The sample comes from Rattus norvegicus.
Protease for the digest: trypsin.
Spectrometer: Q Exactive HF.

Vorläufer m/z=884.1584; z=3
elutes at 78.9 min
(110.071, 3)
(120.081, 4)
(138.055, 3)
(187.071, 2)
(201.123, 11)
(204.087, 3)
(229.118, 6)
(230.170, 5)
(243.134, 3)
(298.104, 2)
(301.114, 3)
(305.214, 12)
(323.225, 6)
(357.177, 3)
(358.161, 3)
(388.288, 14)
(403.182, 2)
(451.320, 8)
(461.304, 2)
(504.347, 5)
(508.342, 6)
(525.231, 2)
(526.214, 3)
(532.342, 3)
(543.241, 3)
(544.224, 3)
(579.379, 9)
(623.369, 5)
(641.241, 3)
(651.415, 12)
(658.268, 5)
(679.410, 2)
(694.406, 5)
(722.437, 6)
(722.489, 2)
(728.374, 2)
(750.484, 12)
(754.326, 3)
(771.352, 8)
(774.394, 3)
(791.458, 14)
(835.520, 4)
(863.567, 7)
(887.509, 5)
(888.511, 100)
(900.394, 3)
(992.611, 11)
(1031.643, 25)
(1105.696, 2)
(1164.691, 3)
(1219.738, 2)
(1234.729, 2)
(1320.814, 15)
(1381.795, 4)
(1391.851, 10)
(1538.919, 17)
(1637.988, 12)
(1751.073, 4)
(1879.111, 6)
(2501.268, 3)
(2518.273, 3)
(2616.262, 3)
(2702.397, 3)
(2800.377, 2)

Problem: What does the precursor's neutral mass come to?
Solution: It comes to 2649.453 Da, via (m/z − 1.00728) × 3.

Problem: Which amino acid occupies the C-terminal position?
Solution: Lysine [K].

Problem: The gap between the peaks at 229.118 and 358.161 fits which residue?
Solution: With a residue mass of 129.043, glutamate (E) matches the gap of 129.043.

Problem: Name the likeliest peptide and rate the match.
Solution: DLEGENIEIVFAK[+304.2071]PPDQK[+304.2071], probability 99%

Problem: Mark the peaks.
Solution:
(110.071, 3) ?
(120.081, 4) imm F
(138.055, 3) ?
(187.071, 2) int EG
(201.123, 11) a2
(204.087, 3) ?
(229.118, 6) b2
(230.170, 5) ?
(243.134, 3) int LE
(298.104, 2) ?
(301.114, 3) int GEN
(305.214, 12) whole tag
(323.225, 6) ?
(357.177, 3) int ENI
(358.161, 3) b3
(388.288, 14) ?
(403.182, 2) ?
(451.320, 8) y1
(461.304, 2) ?
(504.347, 5) int AK[+304.2071]
(508.342, 6) ?
(525.231, 2) ?
(526.214, 3) b5-H2O
(532.342, 3) ?
(543.241, 3) ?
(544.224, 3) b5
(579.379, 9) y2
(623.369, 5) ?
(641.241, 3) b6-NH3
(651.415, 12) int FAK[+304.2071]
(658.268, 5) b6
(679.410, 2) ?
(694.406, 5) y3
(722.437, 6) ?
(722.489, 2) ?
(728.374, 2) ?
(750.484, 12) int VFAK[+304.2071]
(754.326, 3) b7-NH3
(771.352, 8) b7
(774.394, 3) ?
(791.458, 14) y4
(835.520, 4) ?
(863.567, 7) ?
(887.509, 5) ?
(888.511, 100) y5
(900.394, 3) b8
(992.611, 11) ?
(1031.643, 25) ?
(1105.696, 2) ?
(1164.691, 3) ?
(1219.738, 2) ?
(1234.729, 2) ?
(1320.814, 15) y6
(1381.795, 4) ?
(1391.851, 10) y7
(1538.919, 17) y8
(1637.988, 12) y9
(1751.073, 4) y10
(1879.111, 6) ?
(2501.268, 3) ?
(2518.273, 3) ?
(2616.262, 3) ?
(2702.397, 3) ?
(2800.377, 2) ?

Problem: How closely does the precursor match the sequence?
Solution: That is an error of +0.9 ppm, since the calculated m/z is 884.1576.

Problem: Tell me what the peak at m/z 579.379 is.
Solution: The ion y2 accounts for m/z 579.379: the last 2 residues (QK), charge 1+.

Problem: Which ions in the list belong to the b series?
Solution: b2, b3, b5, b6, b7 and b8.

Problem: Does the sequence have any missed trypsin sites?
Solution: Count: 0.